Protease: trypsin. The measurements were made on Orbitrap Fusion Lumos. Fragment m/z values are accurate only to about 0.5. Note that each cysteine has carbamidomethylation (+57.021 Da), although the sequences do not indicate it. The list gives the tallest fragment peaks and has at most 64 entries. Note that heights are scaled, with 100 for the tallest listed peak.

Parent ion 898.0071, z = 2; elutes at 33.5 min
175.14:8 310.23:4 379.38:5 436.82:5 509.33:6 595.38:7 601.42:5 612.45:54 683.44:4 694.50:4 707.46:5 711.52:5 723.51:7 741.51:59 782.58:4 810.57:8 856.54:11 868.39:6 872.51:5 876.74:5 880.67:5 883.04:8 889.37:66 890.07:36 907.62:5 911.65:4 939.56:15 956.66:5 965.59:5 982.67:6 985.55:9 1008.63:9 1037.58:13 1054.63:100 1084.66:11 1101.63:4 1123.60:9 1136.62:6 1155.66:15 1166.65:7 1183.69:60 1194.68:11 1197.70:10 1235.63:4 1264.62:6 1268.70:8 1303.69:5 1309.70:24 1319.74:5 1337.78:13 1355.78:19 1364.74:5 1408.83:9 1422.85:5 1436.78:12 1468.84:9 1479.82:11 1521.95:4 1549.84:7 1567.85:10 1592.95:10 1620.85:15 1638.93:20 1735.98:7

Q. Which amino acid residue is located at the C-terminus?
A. R = arginine.

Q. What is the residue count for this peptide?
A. The peptide is 17 residues long.

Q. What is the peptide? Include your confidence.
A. RAVISALVEDEPGVLAR - 99%

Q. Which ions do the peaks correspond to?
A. 1054.63 = b10, 889.37 = precursor-H2O++, 1183.69 = b11, 741.51 = y7, 612.45 = y6, 1309.70 = a13, 1638.93 = y16, 1355.78 = y13, 939.56 = b9, 1155.66 = a11, 1620.85 = b16, 1337.78 = b13, 1037.58 = b10-NH3, 1436.78 = b14, 856.54 = y8, 1084.66 = y10, 1567.85 = y15, 1592.95 = a16, 1197.70 = y11, 985.55 = y9, 1468.84 = y14, 1408.83 = a14, 175.14 = y1, 810.57 = b8, 1268.70 = y12, 1166.65 = b11-NH3, 723.51 = y7-H2O, 595.38 = y6-NH3, 509.33 = b5-H2O, 711.52 = b7, 1319.74 = b13-H2O, 310.23 = b3-NH3, 694.50 = b7-NH3, 683.44 = a7, 911.65 = a9, 1521.95 = a15, 782.58 = a8

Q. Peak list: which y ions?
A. y1, y6, y7, y8, y9, y10, y11, y12, y13, y14, y15 and y16.

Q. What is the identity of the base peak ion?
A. The peak at m/z 1054.63 is the ion b10, which here means the first 10 residues (RAVISALVED), charge 1+.